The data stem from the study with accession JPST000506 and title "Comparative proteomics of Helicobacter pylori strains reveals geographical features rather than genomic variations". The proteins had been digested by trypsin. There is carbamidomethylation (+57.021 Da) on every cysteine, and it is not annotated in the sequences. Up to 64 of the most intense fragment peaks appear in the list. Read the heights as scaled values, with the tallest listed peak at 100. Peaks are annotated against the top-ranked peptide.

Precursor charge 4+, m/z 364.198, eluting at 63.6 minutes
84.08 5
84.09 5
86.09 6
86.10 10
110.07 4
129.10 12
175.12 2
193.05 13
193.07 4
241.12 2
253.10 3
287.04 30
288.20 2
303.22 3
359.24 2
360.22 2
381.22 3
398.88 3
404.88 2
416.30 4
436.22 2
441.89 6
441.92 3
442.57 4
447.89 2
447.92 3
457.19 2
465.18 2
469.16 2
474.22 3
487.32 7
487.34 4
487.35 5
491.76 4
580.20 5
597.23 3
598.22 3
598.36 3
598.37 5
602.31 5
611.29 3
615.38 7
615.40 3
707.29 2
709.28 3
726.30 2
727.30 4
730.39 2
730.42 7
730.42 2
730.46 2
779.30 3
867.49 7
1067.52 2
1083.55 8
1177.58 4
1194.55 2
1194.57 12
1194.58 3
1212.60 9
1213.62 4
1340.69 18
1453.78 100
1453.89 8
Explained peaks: 84.08 Imm-K-NH3 | 86.09 Imm-L/I | 129.10 y1-H2O | 303.22 y2 | 404.88 y10 3+ | 416.30 y3 | 487.34 y4 | 491.76 y8 2+ | 598.36 y5-NH3 | 615.40 y5 | 730.42 y6 | 867.49 y7 | 1083.55 y9 | 1194.58 y10-H2O | 1212.60 y10 | 1213.62 y10 isotope | 1340.69 y11 | 1453.78 prec
Proposed peptide: IKETDHDQAIRK, 0.99
Mods: none
Calculated mass: 1452.7685 Da
Matched intensity: 49%
Bond coverage: 10 of 11
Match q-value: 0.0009
Observed mass: 1452.763 Da